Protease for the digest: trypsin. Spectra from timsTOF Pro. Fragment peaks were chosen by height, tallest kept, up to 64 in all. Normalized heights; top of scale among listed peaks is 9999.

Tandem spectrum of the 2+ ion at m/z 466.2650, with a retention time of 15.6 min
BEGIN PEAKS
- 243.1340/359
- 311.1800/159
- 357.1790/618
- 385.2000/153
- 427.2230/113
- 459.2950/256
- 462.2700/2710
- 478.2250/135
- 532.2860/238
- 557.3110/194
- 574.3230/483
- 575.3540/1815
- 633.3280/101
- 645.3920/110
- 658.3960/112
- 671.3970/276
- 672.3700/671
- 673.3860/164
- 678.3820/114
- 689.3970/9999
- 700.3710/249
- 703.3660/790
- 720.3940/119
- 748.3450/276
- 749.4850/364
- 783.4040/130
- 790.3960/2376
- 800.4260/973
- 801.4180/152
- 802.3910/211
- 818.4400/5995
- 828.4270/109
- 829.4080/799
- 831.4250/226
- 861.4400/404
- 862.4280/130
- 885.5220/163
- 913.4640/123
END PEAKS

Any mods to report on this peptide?
No modification to report.

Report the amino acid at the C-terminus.
R (arginine).

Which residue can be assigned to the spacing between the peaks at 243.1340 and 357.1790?
The distance between the peaks is 114.0450, which fits the residue mass of asparagine (N), 114.0429.

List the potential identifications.
IENISSLR (confidence 0.95)

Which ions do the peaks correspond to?
ion	m/z
y6	689.40
y7	818.44
y4	462.27
y5	575.35
y7-H2O	800.43
y6-NH3	672.37
b3	357.18
b2	243.13
y7-NH3	801.42

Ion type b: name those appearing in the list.
b2 and b3.